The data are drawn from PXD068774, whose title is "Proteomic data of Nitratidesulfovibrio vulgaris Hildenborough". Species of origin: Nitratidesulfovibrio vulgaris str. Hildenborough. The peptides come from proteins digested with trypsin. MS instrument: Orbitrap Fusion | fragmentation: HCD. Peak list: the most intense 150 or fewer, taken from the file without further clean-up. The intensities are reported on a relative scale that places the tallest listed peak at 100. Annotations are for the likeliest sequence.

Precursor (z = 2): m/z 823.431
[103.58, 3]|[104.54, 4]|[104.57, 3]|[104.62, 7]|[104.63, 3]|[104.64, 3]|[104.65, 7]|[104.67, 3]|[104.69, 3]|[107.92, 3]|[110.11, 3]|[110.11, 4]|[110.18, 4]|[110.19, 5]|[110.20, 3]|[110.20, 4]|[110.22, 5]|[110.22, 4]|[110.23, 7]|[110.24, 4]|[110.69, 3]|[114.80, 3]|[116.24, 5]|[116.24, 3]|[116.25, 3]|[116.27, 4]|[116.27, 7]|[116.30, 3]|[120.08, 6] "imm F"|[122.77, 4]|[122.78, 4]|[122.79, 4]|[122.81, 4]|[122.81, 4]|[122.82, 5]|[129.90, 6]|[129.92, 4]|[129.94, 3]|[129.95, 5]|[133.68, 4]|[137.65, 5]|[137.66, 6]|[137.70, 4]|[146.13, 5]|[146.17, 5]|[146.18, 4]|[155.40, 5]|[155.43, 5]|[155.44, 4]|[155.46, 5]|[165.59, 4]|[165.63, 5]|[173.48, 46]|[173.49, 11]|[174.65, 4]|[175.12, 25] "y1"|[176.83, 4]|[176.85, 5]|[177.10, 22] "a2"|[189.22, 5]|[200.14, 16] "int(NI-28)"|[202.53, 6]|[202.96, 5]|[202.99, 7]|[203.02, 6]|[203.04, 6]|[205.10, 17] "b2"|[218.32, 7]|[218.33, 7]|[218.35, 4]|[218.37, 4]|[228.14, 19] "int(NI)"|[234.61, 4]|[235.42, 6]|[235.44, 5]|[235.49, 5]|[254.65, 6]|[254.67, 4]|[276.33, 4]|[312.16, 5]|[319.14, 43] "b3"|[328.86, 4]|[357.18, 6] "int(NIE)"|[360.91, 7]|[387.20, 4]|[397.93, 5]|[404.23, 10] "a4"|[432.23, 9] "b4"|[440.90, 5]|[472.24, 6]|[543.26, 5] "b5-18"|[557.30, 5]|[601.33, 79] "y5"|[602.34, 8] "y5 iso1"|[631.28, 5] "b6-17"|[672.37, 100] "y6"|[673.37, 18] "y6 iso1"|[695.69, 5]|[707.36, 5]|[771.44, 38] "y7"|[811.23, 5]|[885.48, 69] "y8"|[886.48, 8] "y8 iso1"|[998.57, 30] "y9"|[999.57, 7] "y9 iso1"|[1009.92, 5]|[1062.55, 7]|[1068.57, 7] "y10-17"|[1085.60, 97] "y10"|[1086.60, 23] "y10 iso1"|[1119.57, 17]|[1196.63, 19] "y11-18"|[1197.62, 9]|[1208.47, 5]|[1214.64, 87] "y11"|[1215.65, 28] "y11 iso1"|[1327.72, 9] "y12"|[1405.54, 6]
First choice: GFNIESLNVAPTLDR
Posterior probability: 99%
Runners-up: none close
PTMs: none
Elemental formula: C72H116N20O24
Matched intensity: 63%
Protein match: Acetolactate synthase small subunit (ilvN-2, Q72CA7)
Location: 27-41
Measured neutral mass: 1644.847 Da
Order taken from the database: G1-F2, P11-D14